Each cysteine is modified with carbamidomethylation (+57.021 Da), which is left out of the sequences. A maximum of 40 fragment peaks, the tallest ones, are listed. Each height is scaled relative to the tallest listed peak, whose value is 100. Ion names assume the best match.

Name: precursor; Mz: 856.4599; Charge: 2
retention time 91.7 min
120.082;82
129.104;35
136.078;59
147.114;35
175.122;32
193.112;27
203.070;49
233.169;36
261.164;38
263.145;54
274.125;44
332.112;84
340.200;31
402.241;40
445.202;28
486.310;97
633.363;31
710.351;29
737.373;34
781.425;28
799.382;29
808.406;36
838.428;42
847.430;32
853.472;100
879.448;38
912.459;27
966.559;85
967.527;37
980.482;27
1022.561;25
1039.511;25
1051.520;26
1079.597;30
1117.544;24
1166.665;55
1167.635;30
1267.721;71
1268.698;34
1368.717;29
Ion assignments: 120.082 (Imm-F) | 129.104 (y1-H2O) | 136.078 (Imm-Y) | 147.114 (y1) | 203.070 (b2) | 332.112 (b3) | 340.200 (int. PNK) | 445.202 (b4) | 486.310 (y4) | 853.472 (y7) | 966.559 (y8) | 1166.665 (y10) | 1267.721 (y11)
Top hit: SDELTSLLGYFPNKK
Estimated probability: 0.99
Formula: C78H122N18O25 | Precursor mass error: +13.1 ppm | Protein's organism: Homo sapiens | Neutral mass: 1710.905 Da | Specificity: one end was not made by the enzyme | Stretches of unproven order: S1-D2, S6-L7, G9-F11, P12-K14

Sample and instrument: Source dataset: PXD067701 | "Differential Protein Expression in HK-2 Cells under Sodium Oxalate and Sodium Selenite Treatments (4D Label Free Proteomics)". In terms of species, the sample is from Homo sapiens. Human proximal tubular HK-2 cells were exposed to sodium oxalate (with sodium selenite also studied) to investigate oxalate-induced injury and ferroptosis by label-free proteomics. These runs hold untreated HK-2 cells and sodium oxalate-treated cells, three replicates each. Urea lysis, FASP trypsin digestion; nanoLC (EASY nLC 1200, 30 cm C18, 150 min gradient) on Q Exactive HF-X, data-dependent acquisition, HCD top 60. Recorded for this sample: strain: HK-2; material: cells. The proteins had been digested by trypsin. Fragmentation method: HCD.